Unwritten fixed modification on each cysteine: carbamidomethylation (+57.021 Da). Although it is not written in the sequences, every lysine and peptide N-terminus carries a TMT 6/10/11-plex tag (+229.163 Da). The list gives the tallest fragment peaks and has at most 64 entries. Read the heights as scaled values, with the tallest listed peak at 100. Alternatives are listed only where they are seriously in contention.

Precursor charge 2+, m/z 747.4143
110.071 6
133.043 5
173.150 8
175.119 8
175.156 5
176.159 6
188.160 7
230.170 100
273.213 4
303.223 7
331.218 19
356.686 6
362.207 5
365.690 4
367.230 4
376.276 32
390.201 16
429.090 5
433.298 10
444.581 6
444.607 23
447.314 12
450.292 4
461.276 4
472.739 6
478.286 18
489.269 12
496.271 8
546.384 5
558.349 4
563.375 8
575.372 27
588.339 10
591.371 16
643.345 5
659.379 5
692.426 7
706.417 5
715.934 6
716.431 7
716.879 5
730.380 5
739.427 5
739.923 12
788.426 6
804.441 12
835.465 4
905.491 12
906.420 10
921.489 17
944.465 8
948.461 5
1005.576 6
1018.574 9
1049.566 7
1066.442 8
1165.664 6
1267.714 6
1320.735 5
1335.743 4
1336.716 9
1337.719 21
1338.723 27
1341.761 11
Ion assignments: y1+ = 376.276; y2+ = 433.298; y3+ = 546.384; y4+ = 706.417; y5+ = 835.465; y7+ = 1005.576; b1+ = 390.201; b2+ = 489.269; b3+ = 588.339; b4+ = 659.379; b5+ = 788.426; b6+ = 948.461; a1+ = 362.207; a2+ = 461.276; Imm-C(cam) = 133.043; cleaved tag = 230.170
First choice: CVVAECIGK [almost certain, 99%]
PTMs: only the fixed ones; Chemical formula: C58[13C]8H114N14[15N]2O18S2; Monoisotopic mass: 1492.8148 Da; Explained intensity: 34%; Cleavages seen: 8 of 8; Protein's organism: Rattus norvegicus; Measured neutral mass: 1492.814 Da; Residues the ladder does not order: none

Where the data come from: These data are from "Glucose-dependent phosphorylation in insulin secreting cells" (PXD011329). The sample was taken from Rattus norvegicus. Sample details: strain: INS-1E; material: cell lysate; medium: Krebs-Ringer bicarbonate HEPES buffer; multiplexed conditions: high glucose 16.7 mM and low glucose 2.5 mM at 5, 30 and 60 min. The enzyme used for digestion was trypsin. Measured on LTQ Orbitrap Elite.